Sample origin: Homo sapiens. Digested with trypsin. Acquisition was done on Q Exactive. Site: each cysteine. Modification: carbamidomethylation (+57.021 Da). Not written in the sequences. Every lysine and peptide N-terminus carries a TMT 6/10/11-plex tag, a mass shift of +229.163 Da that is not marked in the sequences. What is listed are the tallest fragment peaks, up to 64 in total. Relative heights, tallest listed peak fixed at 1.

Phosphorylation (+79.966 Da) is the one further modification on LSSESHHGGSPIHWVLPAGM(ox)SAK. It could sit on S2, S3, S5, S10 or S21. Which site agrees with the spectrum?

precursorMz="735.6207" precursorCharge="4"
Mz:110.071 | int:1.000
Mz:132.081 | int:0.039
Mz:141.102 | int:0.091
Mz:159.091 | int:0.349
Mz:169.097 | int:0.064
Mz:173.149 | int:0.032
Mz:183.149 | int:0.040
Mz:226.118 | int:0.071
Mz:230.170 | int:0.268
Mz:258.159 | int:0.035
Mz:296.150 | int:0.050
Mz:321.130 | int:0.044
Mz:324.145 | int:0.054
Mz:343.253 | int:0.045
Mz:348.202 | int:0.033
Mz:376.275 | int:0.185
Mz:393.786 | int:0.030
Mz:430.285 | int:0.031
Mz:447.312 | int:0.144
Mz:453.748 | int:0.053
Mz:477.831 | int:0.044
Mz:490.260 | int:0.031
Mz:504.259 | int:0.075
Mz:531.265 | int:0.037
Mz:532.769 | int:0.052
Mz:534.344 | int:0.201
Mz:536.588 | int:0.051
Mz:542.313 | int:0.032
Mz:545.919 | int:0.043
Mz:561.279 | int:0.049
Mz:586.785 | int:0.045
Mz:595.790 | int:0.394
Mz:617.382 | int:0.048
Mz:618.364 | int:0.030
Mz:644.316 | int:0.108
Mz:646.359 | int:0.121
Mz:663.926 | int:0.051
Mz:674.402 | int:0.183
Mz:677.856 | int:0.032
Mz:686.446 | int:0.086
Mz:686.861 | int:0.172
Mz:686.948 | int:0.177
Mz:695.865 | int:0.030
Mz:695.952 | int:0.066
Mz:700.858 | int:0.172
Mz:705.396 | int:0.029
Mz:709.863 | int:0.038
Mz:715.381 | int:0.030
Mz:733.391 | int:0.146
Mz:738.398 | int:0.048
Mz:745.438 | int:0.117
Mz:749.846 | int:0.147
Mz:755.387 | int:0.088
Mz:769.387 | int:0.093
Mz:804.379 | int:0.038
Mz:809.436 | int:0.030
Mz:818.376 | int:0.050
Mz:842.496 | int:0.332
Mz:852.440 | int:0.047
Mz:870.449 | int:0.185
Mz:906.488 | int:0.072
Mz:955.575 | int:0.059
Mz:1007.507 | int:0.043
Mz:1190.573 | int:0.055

When tested against b(7)^2 at 504.259, b(5) at 733.391 and b(6) at 870.449, the placement at S10 holds and the placement at S5 does not. The ions b(4) at 646.359, b(5) at 733.391 and b(6) at 870.449 fit S10 and not S3. Localization to S10 is in line with b(4) at 646.359, b(5) at 733.391 and b(6) at 870.449; localization to S2 is not. The modification is on S10: LSSESHHGGS(ph)PIHWVLPAGM(ox)SAK.

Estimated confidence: 0.99
Fragment ions:
110.071 immonium H
141.102 internal PA-CO
159.091 immonium W
169.097 internal PA
226.118 internal PAG
230.170 whole tag
296.150 internal HW-CO
324.145 internal HW
343.253 b(1)
348.202 internal PIH
376.275 y(1)
430.285 b(2)
447.312 y(2)
453.748 y(7)^2
504.259 b(7)^2
532.769 b(8)^2
534.344 y(3)
545.919 b(13)^3
561.279 b(9)^2
595.790 b(10)-H3PO4^2
617.382 y(4)-CH4SO
618.364 a(4)
644.316 b(11)-H3PO4^2
646.359 b(4)
674.402 y(5)-CH4SO
700.858 b(12)-H3PO4^2
705.396 a(5)
715.381 b(5)-H2O
733.391 b(5)
738.398 y(5)
745.438 y(6)-CH4SO
749.846 b(12)^2
769.387 b(13)-H3PO4^2
809.436 y(6)
818.376 b(13)^2
842.496 y(7)-CH4SO
852.440 b(6)-H2O
870.449 b(6)
906.488 y(7)
955.575 y(8)-CH4SO
1007.507 b(7)
1190.573 b(10)-H3PO4